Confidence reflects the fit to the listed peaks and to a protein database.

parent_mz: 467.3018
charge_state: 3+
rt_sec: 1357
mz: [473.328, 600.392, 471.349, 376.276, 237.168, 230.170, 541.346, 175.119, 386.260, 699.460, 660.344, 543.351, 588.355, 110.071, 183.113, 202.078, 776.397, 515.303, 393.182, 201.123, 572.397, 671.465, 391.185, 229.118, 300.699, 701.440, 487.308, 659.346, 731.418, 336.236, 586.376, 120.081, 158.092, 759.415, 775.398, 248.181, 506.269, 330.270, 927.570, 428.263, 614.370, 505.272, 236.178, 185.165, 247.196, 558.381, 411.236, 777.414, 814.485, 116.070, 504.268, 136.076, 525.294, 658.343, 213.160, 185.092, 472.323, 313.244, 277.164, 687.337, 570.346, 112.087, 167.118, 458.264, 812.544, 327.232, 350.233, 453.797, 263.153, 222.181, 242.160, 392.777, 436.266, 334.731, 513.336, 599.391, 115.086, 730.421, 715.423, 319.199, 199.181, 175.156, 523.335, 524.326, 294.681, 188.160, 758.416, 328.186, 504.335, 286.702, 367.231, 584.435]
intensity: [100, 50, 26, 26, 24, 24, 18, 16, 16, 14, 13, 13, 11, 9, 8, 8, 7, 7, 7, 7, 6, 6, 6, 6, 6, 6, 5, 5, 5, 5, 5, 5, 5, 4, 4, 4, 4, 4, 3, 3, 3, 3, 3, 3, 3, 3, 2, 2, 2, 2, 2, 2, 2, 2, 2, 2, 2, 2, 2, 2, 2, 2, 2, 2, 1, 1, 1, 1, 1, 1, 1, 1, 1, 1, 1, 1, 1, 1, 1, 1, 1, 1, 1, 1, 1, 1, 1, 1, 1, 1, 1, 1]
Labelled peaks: y1 = 376.28 | y2 = 473.33 | y2(2+) = 237.17 | y3 = 588.36 | y3(2+) = 294.68 | y4 = 701.44 | b2 = 471.35 | b2(2+) = 236.18 | b3 = 600.39 | b3(2+) = 300.70 | b4 = 699.46 | b4(2+) = 350.23 | b5 = 812.54 | b6 = 927.57 | y3-H2O = 570.35 | a3 = 572.40 | a4 = 671.47 | VL-CO internal = 185.17 | EV-CO internal = 201.12 | VL internal = 213.16 | EV internal = 229.12 | VLD internal = 328.19 | K(tmt)E internal = 487.31 | K(tmt)EV internal = 586.38 | whole tag = 230.17
Assignment: LK(tmt)EVLDPK(tmt), 0.98
Calculated monoisotopic mass: 1398.8852 Da; Precursor mass error: -1.2 ppm; Bond coverage: 6 of 7; Neutral mass: 1398.884 Da; Stretches of unproven order: L1-K2

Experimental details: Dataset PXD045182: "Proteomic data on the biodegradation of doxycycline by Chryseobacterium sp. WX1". Derived from Chryseobacterium sp. P567. Sample details: strain: WX1; material: cells; time: 24 h; medium: doxycycline degradation medium. The proteins underwent trypsin digestion. Fragmentation: HCD; instrument: Orbitrap Exploris 480.